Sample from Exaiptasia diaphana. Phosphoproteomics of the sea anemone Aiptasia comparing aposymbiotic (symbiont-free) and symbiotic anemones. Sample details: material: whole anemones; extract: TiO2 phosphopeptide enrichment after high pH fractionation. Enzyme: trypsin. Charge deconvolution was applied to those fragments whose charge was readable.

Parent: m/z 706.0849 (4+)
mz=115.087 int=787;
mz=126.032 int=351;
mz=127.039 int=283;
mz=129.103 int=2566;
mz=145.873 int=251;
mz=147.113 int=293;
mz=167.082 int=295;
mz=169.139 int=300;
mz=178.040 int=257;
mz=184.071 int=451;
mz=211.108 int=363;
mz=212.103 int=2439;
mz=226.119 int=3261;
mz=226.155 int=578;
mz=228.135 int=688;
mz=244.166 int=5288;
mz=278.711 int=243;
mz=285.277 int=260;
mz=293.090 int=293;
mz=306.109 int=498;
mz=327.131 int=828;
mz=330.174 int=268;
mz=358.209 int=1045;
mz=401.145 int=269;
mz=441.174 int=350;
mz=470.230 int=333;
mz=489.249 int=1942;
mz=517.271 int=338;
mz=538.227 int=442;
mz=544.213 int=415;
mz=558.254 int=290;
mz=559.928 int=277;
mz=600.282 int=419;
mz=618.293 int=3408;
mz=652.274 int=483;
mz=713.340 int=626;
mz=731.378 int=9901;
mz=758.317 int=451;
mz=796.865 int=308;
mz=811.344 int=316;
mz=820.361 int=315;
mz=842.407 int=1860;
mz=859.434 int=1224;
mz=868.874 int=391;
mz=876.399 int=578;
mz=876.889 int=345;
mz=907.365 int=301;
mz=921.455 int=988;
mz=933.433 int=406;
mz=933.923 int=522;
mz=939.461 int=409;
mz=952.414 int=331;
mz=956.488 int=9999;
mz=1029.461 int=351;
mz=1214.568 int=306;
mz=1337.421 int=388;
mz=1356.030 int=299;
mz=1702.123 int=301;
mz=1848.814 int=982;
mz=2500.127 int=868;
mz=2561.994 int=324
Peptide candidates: {"INNTDKNNN(+0.98)GKPNPNDNPQLEMNPK": "75%", "INNTDKN(+0.98)NNGKPNPNDNPQLEMNPK": "10%", "INNTDKNN(+0.98)NGKPNPNDNPQLEMNPK": "10%"}
Too few site-determining ions to place the modification firmly.
Precursor neutral mass: 2820.310 Da
Ion assignments (best match): y1 +K = 147.113; y2 +P = 244.166; y3 +N = 358.209; y4 +M = 489.249; y5 +E = 618.293; y6 +L = 731.378; y7 +Q = 859.434; y8 +P = 956.488; b2 +IN = 228.135; b5 +NTD = 558.254; b9 = 1029.461; b11 +GK = 1214.568; b13^2 +PN = 713.340; b16^2 +PND = 876.399; b17^2 +N = 933.433; y1-H2O = 129.103; y2-H2O = 226.155; y5-H2O = 600.282; y7-NH3 = 842.407; y8-NH3 = 939.461; y8-NH3^2 = 470.230; b2-NH3 = 211.108; b17-NH3 = 1848.814; internal PN = 212.103; internal PQ = 226.119; internal PND = 327.131; internal NNN(+0.98)G = 401.145; internal NPND = 441.174; internal PNPND = 538.227; internal PNPNDN = 652.274